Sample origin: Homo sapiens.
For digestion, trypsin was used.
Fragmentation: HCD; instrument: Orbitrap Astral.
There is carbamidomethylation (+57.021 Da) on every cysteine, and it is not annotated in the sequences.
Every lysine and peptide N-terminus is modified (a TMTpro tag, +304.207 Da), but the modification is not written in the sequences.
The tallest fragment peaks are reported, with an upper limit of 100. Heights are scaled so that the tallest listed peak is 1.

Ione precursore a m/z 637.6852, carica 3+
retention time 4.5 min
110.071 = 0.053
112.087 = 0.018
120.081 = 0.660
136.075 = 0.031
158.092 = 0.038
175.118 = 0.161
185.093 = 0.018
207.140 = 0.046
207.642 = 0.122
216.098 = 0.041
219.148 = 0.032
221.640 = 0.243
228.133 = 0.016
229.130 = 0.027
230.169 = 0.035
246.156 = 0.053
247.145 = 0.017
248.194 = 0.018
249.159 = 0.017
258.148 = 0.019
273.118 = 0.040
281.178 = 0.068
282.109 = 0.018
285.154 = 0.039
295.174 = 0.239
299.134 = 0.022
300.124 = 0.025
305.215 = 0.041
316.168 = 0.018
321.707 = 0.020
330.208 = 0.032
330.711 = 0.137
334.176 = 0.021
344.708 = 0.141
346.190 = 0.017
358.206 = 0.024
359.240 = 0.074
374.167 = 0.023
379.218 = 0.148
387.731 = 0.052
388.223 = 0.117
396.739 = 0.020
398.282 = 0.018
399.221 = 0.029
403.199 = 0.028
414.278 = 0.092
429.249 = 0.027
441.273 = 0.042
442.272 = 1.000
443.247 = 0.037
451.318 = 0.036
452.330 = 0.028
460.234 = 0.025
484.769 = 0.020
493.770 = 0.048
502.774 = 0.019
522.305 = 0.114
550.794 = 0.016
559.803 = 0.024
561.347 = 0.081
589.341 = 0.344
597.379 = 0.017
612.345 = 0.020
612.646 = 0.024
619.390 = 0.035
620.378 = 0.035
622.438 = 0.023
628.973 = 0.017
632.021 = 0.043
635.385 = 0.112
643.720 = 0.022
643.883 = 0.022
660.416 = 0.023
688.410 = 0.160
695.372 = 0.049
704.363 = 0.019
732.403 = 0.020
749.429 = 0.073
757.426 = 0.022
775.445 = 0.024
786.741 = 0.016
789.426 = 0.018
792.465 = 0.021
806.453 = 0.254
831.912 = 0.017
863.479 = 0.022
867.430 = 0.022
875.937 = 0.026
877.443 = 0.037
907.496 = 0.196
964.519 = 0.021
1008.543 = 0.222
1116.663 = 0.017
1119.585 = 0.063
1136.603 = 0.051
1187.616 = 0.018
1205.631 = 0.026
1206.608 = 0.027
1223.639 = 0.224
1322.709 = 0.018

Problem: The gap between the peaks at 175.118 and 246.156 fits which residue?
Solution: The spacing comes out at 71.038. That corresponds to alanine (A), residue mass 71.037.

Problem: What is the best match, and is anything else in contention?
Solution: HFVSQTTGNLYIAR, 0.99

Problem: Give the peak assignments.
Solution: Imm-H 110.071, Imm-R-17 112.087, Imm-F 120.081, Imm-Y 136.075, y(1)-17 158.092, y(1) 175.118, int. SQ 216.098, int. FV-28 219.148, b(1)^2 221.640, int. NL 228.133, y(2)-17 229.130, y(2) 246.156, int. FV 247.145, int. TGN 273.118, int. GNL 285.154, b(2)^2 295.174, whole tag 305.215, int. FVS 334.176, b(3)^2 344.708, y(3) 359.240, int. TTGN 374.167, b(4)-18^2 379.218, b(4)^2 388.223, a(1) 414.278, b(1) 442.272, b(5)-18^2 443.247, b(6)-18^2 493.770, b(6)^2 502.774, y(4) 522.305, y(10)-18^2 559.803, a(2) 561.347, b(2) 589.341, y(5) 635.385, a(3) 660.416, b(3) 688.410, b(10)^2 695.372, y(6)-17 732.403, y(6) 749.429, b(4)-18 757.426, b(4) 775.445, y(7)-17 789.426, y(7) 806.453, y(8) 907.496, y(9) 1008.543, y(10)-17 1119.585, y(10) 1136.603, y(11)-18 1205.631, y(11)-17 1206.608, y(11) 1223.639, y(12) 1322.709

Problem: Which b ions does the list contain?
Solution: b1, b2, b3, b4, b6 and b10.

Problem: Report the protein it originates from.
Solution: Contactin-2 (CNTN2, Q02246), residues 183 to 196.

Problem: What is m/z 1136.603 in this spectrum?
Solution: The peak at m/z 1136.603 is the ion y(10), which here means the last 10 residues (QTTGNLYIAR), charge 1+.